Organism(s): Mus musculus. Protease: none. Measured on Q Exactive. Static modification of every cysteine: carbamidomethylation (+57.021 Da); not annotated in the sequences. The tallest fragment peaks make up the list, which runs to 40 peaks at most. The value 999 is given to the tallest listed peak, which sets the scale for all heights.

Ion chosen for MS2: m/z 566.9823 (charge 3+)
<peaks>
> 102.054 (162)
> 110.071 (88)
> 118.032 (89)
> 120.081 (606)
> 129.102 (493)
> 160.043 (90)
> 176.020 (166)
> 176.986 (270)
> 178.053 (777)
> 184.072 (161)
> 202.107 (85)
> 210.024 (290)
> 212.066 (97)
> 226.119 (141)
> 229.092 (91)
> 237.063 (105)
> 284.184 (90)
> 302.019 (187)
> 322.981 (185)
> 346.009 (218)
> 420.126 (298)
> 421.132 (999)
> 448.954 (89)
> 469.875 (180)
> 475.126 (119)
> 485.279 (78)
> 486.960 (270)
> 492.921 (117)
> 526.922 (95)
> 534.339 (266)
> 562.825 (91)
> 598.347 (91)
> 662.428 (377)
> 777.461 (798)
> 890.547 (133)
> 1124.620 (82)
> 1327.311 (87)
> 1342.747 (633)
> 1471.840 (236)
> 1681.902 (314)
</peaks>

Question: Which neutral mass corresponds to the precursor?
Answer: In daltons, 1697.925, from (m/z − 1.00728) × 3.

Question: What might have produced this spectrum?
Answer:
#1 NNKFASFIDKVRFL, almost certain, 99%

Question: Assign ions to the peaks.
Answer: 534.339 y(4) | 662.428 y(5) | 777.461 y(6) | 890.547 y(7) | 562.825 y(9)++ | 598.347 y(10)++ | 1342.747 y(11) | 229.092 b(2) | 212.066 b(2)-NH3 | 120.081 Imm-F

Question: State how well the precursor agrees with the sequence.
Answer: Since the calculated m/z is 566.9824, the error works out to -0.1 ppm.

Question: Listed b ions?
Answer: b2.

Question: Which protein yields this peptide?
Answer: Keratin, type II cytoskeletal 73 (Krt73, Q6NXH9), residues 139 to 152; it is shared, with other genes numbering 19.